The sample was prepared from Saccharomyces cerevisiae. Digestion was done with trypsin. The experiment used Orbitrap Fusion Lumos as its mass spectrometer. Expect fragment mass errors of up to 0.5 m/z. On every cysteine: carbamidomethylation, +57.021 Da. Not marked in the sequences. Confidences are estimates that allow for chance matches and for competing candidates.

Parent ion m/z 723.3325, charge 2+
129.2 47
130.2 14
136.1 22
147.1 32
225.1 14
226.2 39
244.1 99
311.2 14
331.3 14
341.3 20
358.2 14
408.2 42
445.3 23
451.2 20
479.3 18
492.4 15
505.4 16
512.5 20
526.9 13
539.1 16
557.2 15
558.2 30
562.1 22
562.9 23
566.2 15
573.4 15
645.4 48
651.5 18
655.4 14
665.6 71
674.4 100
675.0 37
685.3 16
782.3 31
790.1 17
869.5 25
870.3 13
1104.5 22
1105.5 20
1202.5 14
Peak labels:
m/z 129.2: y1-H2O
m/z 147.1: y1
m/z 225.1: b2
m/z 226.2: y2-H2O
m/z 244.1: y2
m/z 311.2: a3
m/z 341.3: y3-NH3
m/z 358.2: y3
m/z 408.2: b4-H3PO4
m/z 445.3: y4
m/z 479.3: b5-H3PO4
m/z 505.4: y10-H3PO4++
m/z 558.2: y5
m/z 566.2: b6-H3PO4
m/z 645.4: y6
m/z 674.4: prec-H3PO4++
m/z 782.3: y7
m/z 790.1: b8-H3PO4
m/z 869.5: y8
m/z 1104.5: b11-H3PO4
m/z 1202.5: b11
Putative peptide: (pyro)-QINS(ph)ASHSLSNPK
Probability: 95%
Mods: cyclisation to pyroglutamate on the N-terminus and phosphorylation on S4 | Elemental formula: C57H93N18O24P | Mass error: +10.8 ppm | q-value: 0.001 | Observed mass: 1444.650 Da | Residues the ladder does not order: Q1-I2, N3-A5